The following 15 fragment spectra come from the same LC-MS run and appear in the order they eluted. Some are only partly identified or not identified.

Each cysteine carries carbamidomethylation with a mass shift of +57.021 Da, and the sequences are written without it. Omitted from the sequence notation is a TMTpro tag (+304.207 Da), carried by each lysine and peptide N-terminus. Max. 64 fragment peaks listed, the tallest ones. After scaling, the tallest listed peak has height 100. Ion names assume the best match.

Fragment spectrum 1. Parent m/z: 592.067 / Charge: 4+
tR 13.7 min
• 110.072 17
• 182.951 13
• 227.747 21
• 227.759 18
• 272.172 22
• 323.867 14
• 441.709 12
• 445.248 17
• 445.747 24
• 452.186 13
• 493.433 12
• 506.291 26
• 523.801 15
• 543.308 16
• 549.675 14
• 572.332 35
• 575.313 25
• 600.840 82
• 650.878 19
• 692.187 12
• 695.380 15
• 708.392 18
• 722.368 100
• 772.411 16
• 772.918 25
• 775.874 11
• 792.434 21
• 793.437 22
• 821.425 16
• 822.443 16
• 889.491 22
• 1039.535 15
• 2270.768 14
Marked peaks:
  110.07 immonium H
  506.29 b2+
  523.80 y6++
  572.33 y7++
  575.31 b3-H2O+
  600.84 y8++
  722.37 b4+
  772.41 y11++
  772.92 y11++ 13C
  793.44 a5+
  821.43 b5+
Possible identities: {"SNSEVEDVGPTSHNRK via the M+1 peak": "fairly high"}

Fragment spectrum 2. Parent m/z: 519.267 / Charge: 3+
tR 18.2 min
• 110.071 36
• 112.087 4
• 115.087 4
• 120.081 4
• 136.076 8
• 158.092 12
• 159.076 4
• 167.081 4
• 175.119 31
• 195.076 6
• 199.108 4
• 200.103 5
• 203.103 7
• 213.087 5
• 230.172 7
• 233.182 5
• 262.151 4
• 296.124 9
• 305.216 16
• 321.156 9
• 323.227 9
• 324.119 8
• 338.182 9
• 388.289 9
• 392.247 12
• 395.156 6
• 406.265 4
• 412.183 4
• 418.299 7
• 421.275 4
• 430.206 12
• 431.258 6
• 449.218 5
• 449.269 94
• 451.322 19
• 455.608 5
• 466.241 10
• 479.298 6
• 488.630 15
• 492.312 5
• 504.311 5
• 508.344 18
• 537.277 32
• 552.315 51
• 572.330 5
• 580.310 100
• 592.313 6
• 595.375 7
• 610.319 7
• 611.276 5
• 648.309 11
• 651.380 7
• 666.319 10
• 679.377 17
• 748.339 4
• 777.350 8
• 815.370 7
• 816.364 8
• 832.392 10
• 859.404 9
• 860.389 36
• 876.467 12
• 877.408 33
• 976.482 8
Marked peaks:
  112.09 immonium R-NH3
  136.08 immonium Y
  158.09 y1-NH3+
  175.12 y1+
  195.08 internal T(-18.01)E-H2O
  200.10 internal AQ
  213.09 internal T(-18.01)E
  305.22 cleaved tag
  321.16 y2-NH3+
  338.18 y2+
  392.25 b1+
  412.18 internal QT(-18.01)EA
  421.28 a2+
  430.21 y7-H2O++
  431.26 b2-H2O+
  449.22 y3-NH3+
  449.27 b2+
  466.24 y3+
  537.28 y4+
  552.32 a3+
  580.31 b3+
  648.31 y5-H2O+
  651.38 a4+
  666.32 y5+
  679.38 b4+
  859.40 y7-H2O+
  860.39 y7-NH3+
  877.41 y7+
  976.48 y8+
Possible identities: {"SGMVQT(-18.01)EAQYR": "fairly high", "SGMVQTE(-18.01)AQYR": "very low"}

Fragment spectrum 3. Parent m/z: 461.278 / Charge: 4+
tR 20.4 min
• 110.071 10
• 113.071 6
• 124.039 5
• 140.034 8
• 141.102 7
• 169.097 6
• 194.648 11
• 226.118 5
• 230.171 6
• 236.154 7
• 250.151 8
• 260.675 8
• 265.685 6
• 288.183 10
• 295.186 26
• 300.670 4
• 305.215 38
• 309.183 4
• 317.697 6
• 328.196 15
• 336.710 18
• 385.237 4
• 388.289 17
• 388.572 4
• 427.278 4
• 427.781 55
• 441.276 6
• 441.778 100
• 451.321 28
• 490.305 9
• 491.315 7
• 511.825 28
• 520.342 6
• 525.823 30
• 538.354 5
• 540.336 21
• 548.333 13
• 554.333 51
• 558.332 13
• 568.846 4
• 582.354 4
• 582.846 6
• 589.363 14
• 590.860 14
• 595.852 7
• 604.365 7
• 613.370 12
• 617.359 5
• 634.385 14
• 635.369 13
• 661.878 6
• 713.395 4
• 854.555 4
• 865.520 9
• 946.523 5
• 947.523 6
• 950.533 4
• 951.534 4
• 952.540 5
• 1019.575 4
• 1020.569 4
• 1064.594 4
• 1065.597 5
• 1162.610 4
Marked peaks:
  141.10 internal PA-CO
  169.10 internal PA
  226.12 internal PAG
  260.68 y2++
  288.18 b2++
  305.22 cleaved tag
  309.18 y3-NH3++
  317.70 y3++
  328.20 b3-NH3++
  336.71 b3++
  385.24 b4++
  441.78 b5++
  451.32 y1+
  490.31 b6++
  520.34 y2+
  525.82 b7++
  554.33 b8++
  558.33 b2-NH3+
  595.85 b9-H2O++
  617.36 y3-NH3+
  634.39 y3+
  661.88 b10++
  865.52 b5-NH3+
Possible identities: {"NRPPLPAGTNS(-18.01)K": "fairly high"}

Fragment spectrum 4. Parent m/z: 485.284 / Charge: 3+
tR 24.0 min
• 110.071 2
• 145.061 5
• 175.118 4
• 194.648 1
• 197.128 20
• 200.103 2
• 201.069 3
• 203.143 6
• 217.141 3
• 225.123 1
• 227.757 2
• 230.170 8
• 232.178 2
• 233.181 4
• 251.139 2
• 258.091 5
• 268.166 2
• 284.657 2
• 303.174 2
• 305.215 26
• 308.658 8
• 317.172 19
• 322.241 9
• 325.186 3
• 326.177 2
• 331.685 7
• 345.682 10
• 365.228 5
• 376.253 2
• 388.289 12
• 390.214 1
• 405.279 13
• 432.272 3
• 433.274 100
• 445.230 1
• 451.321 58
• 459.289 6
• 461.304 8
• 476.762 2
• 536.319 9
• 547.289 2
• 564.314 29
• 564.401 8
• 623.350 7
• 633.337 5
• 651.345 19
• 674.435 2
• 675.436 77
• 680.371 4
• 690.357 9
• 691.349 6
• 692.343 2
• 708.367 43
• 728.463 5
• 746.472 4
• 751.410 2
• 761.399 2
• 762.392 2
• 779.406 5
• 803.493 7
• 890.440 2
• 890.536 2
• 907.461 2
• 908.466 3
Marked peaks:
  145.06 internal SG
  197.13 internal Q(-17.03)I-CO
  225.12 internal Q(-17.03)I
  305.22 cleaved tag
  365.23 y4-NH3++
  405.28 a1+
  433.27 b1+
  451.32 y1+
  536.32 a2+
  547.29 b2-NH3+
  564.31 b2+
  564.40 y2+
  623.35 a3+
  633.34 b3-H2O+
  651.35 b3+
  675.44 y3+
  680.37 a4+
  690.36 b4-H2O+
  691.35 b4-NH3+
  708.37 b4+
  728.46 y4-H2O+
  746.47 y4+
  751.41 a5+
  761.40 b5-H2O+
  779.41 b5+
  803.49 y5+
  890.44 b6+
  890.54 y6+
Possible identities: {"QMSGAQ(-17.03)IK": "medium"}

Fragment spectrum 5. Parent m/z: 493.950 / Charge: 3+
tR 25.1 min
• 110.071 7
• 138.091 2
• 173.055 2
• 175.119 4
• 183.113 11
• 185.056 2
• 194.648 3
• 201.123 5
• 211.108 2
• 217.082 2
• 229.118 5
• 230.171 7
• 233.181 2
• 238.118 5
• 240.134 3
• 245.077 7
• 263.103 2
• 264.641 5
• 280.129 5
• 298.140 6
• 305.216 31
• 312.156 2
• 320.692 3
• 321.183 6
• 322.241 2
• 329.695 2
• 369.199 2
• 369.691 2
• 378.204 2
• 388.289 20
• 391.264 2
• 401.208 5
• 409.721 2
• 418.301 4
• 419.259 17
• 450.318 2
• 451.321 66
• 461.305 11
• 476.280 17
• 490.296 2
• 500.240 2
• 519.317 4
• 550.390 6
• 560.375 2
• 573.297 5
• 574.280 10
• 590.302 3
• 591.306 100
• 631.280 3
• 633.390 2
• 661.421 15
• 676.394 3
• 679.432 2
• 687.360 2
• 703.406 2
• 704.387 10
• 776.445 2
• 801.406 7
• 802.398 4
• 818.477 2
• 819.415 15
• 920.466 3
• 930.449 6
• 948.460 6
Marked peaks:
  173.06 internal GD
  183.11 internal LD(-18.01)-CO
  201.12 internal DL-CO
  211.11 internal LD(-18.01)
  229.12 internal DL
  305.22 cleaved tag
  391.26 a1+
  419.26 b1+
  451.32 y1+
  476.28 b2+
  550.39 y2+
  573.30 b3-H2O+
  574.28 b3-NH3+
  591.31 b3+
  661.42 y3-H2O+
  676.39 a4+
  679.43 y3+
  687.36 b4-NH3+
  704.39 b4+
  776.45 y4+
  801.41 b5+
  930.45 b6+
Possible identities: {"NGDLD(-18.01)EVK": "medium", "NGDLDE(-18.01)VK": "very low"}

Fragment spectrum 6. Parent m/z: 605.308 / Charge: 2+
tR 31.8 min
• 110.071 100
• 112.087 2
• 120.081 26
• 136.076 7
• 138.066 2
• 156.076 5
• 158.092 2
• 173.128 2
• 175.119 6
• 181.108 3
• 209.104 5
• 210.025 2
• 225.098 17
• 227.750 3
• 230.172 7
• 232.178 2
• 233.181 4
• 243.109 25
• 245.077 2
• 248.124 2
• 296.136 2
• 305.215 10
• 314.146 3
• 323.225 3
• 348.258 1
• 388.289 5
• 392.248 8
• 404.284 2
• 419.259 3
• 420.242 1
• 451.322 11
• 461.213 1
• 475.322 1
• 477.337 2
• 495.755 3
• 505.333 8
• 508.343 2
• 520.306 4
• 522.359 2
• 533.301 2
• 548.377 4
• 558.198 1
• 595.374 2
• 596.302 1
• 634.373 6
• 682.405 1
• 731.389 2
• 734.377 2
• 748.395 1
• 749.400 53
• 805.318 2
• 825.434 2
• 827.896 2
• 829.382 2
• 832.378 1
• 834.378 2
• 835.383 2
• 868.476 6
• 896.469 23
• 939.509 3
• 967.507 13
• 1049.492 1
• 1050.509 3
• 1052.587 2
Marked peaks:
  110.07 immonium H
  120.08 immonium F
  181.11 internal AH-CO
  209.10 internal AH
  225.10 y2-H2O+
  243.11 y2+
  245.08 internal ED
  296.14 y3-H2O+
  305.22 cleaved tag
  314.15 y3+
  392.25 b1+
  461.21 y4+
  477.34 a2+
  505.33 b2+
  596.30 prec-H2O++
  634.37 b3+
  731.39 b4-H2O+
  749.40 b4+
  868.48 a5+
  896.47 b5+
  939.51 a6+
  967.51 b6+
Possible identities: {"SIEDFAHS": "high"}
Cleavage: one end was not made by the enzyme

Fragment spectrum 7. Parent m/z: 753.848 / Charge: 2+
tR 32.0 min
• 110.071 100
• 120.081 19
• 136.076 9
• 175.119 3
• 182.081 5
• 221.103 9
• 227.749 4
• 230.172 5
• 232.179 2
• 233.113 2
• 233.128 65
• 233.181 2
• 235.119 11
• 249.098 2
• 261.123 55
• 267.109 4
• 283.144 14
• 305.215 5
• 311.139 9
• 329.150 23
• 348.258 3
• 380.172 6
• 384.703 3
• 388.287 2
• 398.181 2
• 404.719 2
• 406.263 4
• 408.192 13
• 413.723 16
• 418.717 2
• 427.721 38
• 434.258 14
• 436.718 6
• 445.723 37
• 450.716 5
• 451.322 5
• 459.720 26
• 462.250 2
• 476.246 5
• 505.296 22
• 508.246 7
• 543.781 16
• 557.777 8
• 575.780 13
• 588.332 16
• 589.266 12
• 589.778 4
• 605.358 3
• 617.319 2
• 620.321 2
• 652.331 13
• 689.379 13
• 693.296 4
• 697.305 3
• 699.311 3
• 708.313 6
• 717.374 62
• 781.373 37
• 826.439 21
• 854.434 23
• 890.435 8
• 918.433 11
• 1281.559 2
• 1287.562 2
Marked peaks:
  110.07 immonium H
  120.08 immonium F
  136.08 immonium Y
  182.08 y1+
  305.22 cleaved tag
  311.14 y2-H2O+
  329.15 y2+
  398.18 internal HPY
  406.26 a1+
  408.19 internal PYF
  434.26 b1+
  450.72 b5-H2O++
  459.72 b5++
  505.30 b2+
  508.25 b6++
  588.33 b3-CH4SO+
  589.27 y4+
  589.78 b7++
  652.33 b3+
  717.37 b4-CH4SO+
  781.37 b4+
  854.43 b5-CH4SO+
  890.44 a5+
  918.43 b5+
Possible identities: {"EAM(+15.99)EHPYFY": "high"}
Cleavage: one end was not made by the enzyme

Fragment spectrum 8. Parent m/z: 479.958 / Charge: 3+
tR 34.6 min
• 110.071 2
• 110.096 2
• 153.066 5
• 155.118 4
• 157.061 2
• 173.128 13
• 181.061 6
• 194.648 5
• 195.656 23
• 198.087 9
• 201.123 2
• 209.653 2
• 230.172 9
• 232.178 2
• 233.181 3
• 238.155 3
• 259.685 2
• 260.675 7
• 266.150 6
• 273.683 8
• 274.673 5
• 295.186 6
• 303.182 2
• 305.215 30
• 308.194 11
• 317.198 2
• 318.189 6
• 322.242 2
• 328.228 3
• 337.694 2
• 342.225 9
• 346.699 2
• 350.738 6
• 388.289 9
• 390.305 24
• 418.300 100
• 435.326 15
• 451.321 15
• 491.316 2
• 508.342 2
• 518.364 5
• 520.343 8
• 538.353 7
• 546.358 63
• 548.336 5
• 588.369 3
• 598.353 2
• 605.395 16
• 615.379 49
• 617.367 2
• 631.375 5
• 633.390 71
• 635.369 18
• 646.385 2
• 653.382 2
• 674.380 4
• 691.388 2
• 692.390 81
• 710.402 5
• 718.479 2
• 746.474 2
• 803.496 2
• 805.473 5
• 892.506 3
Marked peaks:
  173.13 internal SL-CO
  201.12 internal SL
  260.68 y2-H2O++
  305.22 cleaved tag
  318.19 y3++
  337.69 y4-H2O++
  346.70 y4++
  390.31 a1+
  418.30 b1+
  451.32 y1+
  518.36 a2+
  520.34 y2-H2O+
  538.35 y2+
  546.36 b2+
  605.40 a3+
  615.38 b3-H2O+
  633.39 b3+
  635.37 y3+
  674.38 y4-H2O+
  692.39 y4+
  718.48 a4+
  746.47 b4+
  803.50 b5+
  805.47 y5+
  892.51 y6+
Possible identities: {"IQSLGD(-18.01)SK": "low", "IQSLGDS(-18.01)K": "very low"}

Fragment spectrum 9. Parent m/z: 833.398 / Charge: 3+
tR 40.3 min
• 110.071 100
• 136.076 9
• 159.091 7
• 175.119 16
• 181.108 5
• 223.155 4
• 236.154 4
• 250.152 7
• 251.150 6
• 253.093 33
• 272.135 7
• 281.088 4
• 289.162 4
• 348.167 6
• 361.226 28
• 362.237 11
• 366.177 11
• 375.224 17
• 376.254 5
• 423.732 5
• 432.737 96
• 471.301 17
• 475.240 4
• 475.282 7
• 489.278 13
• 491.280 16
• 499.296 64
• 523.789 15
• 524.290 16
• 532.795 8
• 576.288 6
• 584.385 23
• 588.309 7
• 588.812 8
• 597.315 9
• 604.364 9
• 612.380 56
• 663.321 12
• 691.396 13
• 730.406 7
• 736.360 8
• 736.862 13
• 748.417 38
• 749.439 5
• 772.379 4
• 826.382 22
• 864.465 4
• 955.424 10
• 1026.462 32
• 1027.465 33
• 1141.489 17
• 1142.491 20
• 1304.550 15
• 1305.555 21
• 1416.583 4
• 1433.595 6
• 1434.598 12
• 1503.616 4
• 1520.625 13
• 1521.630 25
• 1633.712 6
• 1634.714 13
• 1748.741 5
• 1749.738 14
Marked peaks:
  110.07 immonium H
  136.08 immonium Y
  159.09 immonium W
  175.12 y1+
  223.16 internal HL-CO
  250.15 b2++
  251.15 internal HL
  253.09 internal HD
  272.14 y2-NH3+
  289.16 y2+
  362.24 b1+
  366.18 internal LHD
  375.22 b4++
  423.73 b5-H2O++
  432.74 b5++
  471.30 a2+
  475.24 y3+
  489.28 b6++
  499.30 b2+
  523.79 b7-H2O++
  524.29 b7-H2O++ 13C
  532.80 b7++
  576.29 y4+
  584.39 a3+
  588.31 b8-H2O++
  588.81 b8-H2O++ 13C
  597.32 b8++
  612.38 b3+
  663.32 y5+
  736.36 b10++
  736.86 b10++ 13C
  749.44 b4+
  826.38 y6+
  864.47 b5+
  955.42 y7+
  1026.46 y8+
  1027.47 y8+ 13C
  1141.49 y9+
  1142.49 y9+ 13C
  1304.55 y10+
  1305.56 y10+ 13C
  1416.58 y11-NH3+
  1433.60 y11+
  1434.60 y11+ 13C
  1503.62 y12-NH3+
  1520.63 y12+
  1521.63 y12+ 13C
  1633.71 y13+
  1634.71 y13+ 13C
  1748.74 y14+
  1749.74 y14+ 13C
Possible identities: {"GHLHDLSEYDAEYSTWNR via the M+1 peak": "high"}

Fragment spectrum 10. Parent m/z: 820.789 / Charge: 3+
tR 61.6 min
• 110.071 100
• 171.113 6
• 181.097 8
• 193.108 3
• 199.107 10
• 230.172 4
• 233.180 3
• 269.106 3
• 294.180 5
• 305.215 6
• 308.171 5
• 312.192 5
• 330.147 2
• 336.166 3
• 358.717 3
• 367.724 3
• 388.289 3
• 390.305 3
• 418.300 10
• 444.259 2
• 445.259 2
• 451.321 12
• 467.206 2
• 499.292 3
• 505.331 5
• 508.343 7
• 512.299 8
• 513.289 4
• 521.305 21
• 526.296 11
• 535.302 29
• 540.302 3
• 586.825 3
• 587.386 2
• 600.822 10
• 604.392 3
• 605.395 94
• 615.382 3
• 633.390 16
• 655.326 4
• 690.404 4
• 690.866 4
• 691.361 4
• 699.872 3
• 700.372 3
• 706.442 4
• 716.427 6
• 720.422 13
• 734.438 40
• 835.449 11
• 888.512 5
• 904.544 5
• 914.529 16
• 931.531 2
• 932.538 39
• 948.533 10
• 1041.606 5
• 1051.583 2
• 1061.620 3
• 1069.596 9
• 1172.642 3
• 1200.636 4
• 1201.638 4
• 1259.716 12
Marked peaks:
  110.07 immonium H
  171.11 internal TP-CO
  181.10 internal TP-H2O
  199.11 internal TP
  269.11 internal HM
  294.18 internal PTI-H2O
  305.22 cleaved tag
  312.19 internal PTI
  330.15 internal MPT
  336.17 internal PTH
  390.31 a1+
  418.30 b1+
  451.32 y1+
  467.21 internal PTHM
  505.33 b2+
  508.34 y2+
  526.30 b7-H2O++
  535.30 b7++
  540.30 internal PTILD
  587.39 y3-H2O+
  600.82 b8++
  605.40 y3+
  615.38 b3-H2O+
  633.39 b3+
  655.33 internal PTILDD
  690.87 b10-H2O++
  691.36 b10-NH3++
  699.87 b10++
  700.37 b10++ 13C
  706.44 a4+
  716.43 b4-H2O+
  720.42 y4+
  734.44 b4+
  835.45 y5+
  904.54 a6+
  914.53 b6-H2O+
  932.54 b6+
  948.53 y6+
  1041.61 a7+
  1051.58 b7-H2O+
  1061.62 y7+
  1069.60 b7+
  1172.64 a8+
  1200.64 b8+
  1201.64 b8+ 13C
  1259.72 y9+
Possible identities: {"LSQTPTHMPTILDDPGK via the M+1 peak": "high"}

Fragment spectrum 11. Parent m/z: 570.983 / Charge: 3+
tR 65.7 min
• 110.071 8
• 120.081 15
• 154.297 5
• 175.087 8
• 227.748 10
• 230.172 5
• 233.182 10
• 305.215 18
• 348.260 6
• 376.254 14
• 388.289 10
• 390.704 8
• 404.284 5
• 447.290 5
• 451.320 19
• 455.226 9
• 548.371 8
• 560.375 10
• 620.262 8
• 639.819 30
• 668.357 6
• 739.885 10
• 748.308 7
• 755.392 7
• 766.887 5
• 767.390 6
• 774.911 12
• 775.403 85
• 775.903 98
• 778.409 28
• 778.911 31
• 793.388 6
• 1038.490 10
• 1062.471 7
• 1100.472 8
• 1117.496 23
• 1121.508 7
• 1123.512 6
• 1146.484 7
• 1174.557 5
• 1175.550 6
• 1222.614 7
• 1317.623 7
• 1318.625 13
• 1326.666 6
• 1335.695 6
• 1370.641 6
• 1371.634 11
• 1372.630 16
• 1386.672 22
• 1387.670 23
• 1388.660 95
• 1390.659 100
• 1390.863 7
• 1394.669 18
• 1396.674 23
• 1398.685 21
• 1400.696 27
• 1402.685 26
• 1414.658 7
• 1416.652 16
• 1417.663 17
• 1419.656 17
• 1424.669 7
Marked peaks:
  120.08 immonium F
  305.22 cleaved tag
  348.26 a1+
  376.25 b1+
  451.32 y1+
  455.23 y4++
  560.38 b3+
  668.36 y8++
  1038.49 y5+
  1222.61 y7+
  1335.70 y8+
Possible identities: {"ALAIEEFCK with a sodium ion in place of a proton (+21.982 Da); the site is not settled": "low"}

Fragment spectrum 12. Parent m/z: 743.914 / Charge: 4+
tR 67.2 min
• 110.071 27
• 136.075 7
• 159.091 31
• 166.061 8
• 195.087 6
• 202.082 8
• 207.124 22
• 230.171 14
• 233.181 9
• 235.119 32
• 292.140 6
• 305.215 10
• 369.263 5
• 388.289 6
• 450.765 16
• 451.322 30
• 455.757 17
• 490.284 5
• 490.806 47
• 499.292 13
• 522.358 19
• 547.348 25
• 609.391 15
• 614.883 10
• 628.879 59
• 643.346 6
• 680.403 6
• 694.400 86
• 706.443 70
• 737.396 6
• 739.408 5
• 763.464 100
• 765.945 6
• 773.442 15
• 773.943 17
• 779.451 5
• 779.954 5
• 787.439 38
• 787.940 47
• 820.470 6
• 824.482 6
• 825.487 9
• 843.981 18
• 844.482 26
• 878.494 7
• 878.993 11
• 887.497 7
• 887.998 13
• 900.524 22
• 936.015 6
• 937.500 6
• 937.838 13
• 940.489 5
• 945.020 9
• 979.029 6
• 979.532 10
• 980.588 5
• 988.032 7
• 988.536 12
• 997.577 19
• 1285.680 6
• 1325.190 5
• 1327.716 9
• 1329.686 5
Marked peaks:
  110.07 immonium H
  136.08 immonium Y
  159.09 immonium W
  195.09 internal HG
  202.08 internal SN
  207.12 internal PH-CO
  235.12 internal PH
  292.14 internal PHG
  305.22 cleaved tag
  369.26 b1++
  450.77 y6++
  451.32 y1+
  490.28 y7-H2O++
  490.81 b3++
  499.29 y7++
  522.36 y2+
  547.35 b4++
  609.39 y3+
  628.88 b5++
  643.35 y10++
  694.40 b6++
  706.44 y4+
  739.41 prec-NH3++++
  763.46 y5+
  787.44 b7++
  787.94 b7++ 13C
  843.98 b8++
  844.48 b8++ 13C
  878.49 b9-H2O++
  878.99 b9-H2O++ 13C
  887.50 b9++
  888.00 b9++ 13C
  900.52 y6+
  936.02 b10-NH3++
  979.03 b11-H2O++
  979.53 b11-H2O++ 13C
  988.03 b11++
  988.54 b11++ 13C
  997.58 y7+
  1285.68 y10+
Possible identities: {"KQDLYMWLSNSPHGPSAK via the M+1 peak": "high"}

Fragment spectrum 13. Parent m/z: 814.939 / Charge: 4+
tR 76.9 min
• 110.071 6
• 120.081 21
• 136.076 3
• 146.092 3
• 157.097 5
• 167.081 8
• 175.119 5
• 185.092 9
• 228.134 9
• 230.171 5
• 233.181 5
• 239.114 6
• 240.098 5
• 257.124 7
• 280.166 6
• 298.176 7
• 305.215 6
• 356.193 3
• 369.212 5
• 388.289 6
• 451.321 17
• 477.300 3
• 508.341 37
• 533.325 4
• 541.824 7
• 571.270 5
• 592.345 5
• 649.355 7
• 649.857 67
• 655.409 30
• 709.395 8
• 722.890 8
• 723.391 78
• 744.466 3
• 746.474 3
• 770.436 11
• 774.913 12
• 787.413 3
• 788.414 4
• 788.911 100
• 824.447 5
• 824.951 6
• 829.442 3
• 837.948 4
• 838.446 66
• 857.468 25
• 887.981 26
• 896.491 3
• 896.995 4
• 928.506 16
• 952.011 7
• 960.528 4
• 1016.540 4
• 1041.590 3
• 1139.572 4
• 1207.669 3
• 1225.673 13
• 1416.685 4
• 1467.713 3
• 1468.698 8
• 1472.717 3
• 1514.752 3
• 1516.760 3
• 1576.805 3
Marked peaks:
  120.08 immonium F
  157.10 internal PS-CO
  167.08 internal PS-H2O
  185.09 internal PS
  228.13 internal VQ
  257.12 internal QQ
  280.17 internal PSL-H2O
  298.18 internal PSL
  305.22 cleaved tag
  356.19 internal VQQ
  369.21 internal PSLA
  451.32 y1+
  477.30 b3++
  508.34 y2+
  541.82 b4++
  571.27 internal PSLASD
  592.35 b5++
  649.86 b6++
  655.41 y3+
  723.39 b7++
  770.44 y4+
  788.91 b8++
  829.44 b9-H2O++
  838.45 b9++
  857.47 y5+
  887.98 b10++
  928.51 y6+
  952.01 b11++
  1041.59 y7+
  1207.67 y9-H2O+
  1225.67 y9+
  1576.81 b8+
Possible identities: {"SKEETDFMVVQQPSLASDFGK via the M+1 peak": "medium", "SKEETDFMVVQQ(+0.98)PSLASDFGK": "very low"}

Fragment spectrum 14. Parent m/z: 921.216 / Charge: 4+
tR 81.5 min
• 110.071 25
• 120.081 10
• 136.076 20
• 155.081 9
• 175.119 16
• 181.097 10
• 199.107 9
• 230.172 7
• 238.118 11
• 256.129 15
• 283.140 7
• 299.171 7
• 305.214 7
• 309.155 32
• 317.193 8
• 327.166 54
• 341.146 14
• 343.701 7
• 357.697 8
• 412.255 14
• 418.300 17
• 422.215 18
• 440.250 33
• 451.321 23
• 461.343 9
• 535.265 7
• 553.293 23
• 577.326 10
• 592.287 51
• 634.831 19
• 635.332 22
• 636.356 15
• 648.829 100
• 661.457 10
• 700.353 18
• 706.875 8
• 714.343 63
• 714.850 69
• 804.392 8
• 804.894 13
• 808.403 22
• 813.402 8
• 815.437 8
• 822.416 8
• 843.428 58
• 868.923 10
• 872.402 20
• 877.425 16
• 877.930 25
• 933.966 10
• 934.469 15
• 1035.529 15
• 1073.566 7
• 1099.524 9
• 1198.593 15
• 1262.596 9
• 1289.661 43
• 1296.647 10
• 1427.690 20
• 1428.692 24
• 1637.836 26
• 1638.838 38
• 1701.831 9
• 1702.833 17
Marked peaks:
  110.07 immonium H
  136.08 immonium Y
  155.08 internal PG
  175.12 y1+
  181.10 internal PT-H2O
  199.11 internal PT
  238.12 internal PGT-H2O
  256.13 internal PGT
  305.21 cleaved tag
  309.16 internal PTQ-H2O
  317.19 y3+
  327.17 internal PTQ
  341.15 internal PEN
  357.70 b4++
  422.22 b5++
  440.25 internal PTQI
  535.27 b7++
  577.33 b3+
  592.29 b8++
  636.36 y6-CH4SO+
  648.83 b9++
  700.35 y6+
  714.34 b10++
  714.85 y13-H2O++
  804.39 b12-H2O++
  804.89 b12-NH3++
  808.40 y8-CH4SO+
  813.40 b12++
  815.44 a5+
  843.43 b5+
  868.92 b13-NH3++
  872.40 y8+
  877.43 b13++
  877.93 b13++ 13C
  933.97 b14++
  934.47 b14++ 13C
  1035.53 y28+++
  1099.52 y10+
  1198.59 y11-CH4SO+
  1262.60 y11+
  1296.65 b9+
  1427.69 b10+
  1428.69 y13-H2O+
  1637.84 y16-CH4SO+
  1638.84 y16-CH4SO+ 13C
  1701.83 y16+
  1702.83 y16+ 13C
Possible identities: {"GQSHEPENLMPTQIIPGTALYNIGDM(+15.99)VHAAR via the M+1 peak": "fairly high"}

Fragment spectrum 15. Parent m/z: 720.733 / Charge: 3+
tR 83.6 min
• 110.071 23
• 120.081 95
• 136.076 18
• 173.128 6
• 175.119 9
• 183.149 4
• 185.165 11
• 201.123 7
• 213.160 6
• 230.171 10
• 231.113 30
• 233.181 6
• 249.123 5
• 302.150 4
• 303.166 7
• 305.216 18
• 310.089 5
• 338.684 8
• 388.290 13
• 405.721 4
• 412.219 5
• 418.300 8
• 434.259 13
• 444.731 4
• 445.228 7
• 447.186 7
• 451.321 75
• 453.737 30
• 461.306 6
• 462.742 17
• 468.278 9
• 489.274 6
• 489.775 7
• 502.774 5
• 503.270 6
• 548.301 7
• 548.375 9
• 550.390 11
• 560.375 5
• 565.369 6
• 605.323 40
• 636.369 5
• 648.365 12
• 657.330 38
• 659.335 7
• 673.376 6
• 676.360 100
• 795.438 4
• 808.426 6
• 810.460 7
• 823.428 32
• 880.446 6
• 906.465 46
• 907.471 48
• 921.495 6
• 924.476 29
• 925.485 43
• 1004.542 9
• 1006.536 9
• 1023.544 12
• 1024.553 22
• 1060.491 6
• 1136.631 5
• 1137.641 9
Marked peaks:
  120.08 immonium F
  136.08 immonium Y
  173.13 internal TV-CO
  185.17 internal VL-CO
  201.12 internal TV
  213.16 internal VL
  231.11 internal FT-H2O
  249.12 internal FT
  305.22 cleaved tag
  434.26 b1+
  451.32 y1+
  548.30 b2+
  550.39 y2+
  605.32 b3+
  648.37 a4+
  659.34 b4-NH3+
  676.36 b4+
  795.44 a5+
  823.43 b5+
  906.47 b6-H2O+
  907.47 b6-H2O+ 13C
  924.48 b6+
  1023.54 b7+
  1136.63 b8+
  1137.64 y7+
Possible identities: {"ENGAFTVLVDN(-17.03)YVK": "medium"}

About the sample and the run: The sample analysed here came from Homo sapiens. Sample conditions: material: cells. Peptides were generated by digestion with trypsin. Fragmentation by HCD.